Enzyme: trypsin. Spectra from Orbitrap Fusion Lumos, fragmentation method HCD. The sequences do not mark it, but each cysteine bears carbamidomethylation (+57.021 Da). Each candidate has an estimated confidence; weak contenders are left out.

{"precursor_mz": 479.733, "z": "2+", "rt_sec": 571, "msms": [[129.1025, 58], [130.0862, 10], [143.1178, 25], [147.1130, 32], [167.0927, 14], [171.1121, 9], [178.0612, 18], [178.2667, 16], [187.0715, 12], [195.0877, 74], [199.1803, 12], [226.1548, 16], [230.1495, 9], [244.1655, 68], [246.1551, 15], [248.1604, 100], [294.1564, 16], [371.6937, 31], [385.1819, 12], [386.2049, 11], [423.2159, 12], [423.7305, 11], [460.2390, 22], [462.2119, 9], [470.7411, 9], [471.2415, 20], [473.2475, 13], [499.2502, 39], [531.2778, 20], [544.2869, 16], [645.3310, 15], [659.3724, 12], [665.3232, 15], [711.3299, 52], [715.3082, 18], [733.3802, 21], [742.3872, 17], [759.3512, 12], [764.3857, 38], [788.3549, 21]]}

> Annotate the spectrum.
147.1130 y(1) +K
244.1655 y(2) +P
764.3857 y(6)
195.0877 b(2) +GH
294.1564 b(3) +V
715.3082 b(6) +EYE
129.1025 y(1)-H2O
130.0862 y(1)-NH3
226.1548 y(2)-H2O
167.0927 a(2)

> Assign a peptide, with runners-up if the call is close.
GHVEYEPK
How sure: 0.99
Another precursor seems to contribute: SGAPTAGPGSR, charge 2, m/z 479.24; its peaks: y(5) 473.2475, y(6) 544.2869, y(7) 645.3310, y(8) 742.3872